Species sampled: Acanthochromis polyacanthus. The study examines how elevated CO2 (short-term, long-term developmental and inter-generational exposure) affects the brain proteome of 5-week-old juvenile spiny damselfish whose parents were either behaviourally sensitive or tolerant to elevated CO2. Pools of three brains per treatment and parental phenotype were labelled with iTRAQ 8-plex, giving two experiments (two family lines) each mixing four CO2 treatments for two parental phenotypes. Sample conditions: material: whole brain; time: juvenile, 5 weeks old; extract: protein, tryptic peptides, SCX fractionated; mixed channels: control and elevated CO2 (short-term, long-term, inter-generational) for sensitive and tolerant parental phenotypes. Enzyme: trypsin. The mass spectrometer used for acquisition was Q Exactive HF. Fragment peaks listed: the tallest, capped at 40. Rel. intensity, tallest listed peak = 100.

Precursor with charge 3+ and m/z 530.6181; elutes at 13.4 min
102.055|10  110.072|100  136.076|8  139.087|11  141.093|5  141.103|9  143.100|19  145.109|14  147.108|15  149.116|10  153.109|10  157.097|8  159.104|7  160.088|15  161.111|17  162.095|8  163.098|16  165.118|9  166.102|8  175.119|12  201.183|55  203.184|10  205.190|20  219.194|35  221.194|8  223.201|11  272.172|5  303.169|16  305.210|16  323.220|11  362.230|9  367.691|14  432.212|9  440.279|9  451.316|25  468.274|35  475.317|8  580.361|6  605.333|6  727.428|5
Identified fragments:
mz,ion
102.055,imm. E
110.072,imm. H
136.076,imm. Y
303.169,b2++
305.210,whole tag
367.691,b3++
432.212,b4++
440.279,a1
451.316,y1
468.274,b1
580.361,y2
605.333,b2
727.428,y3
Peptide: [+304.2054]-YHEEFEK[+304.2054]
Confidence in the match: confident
Molecular formula: C59[13C]14H108N16[15N]2O21; Calculated mass: 1588.8347 Da; Precursor error: -1.4 ppm; Intensity explained: 42%; Cleavages seen: 6 of 6; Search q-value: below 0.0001; Residues whose order the peaks leave open: none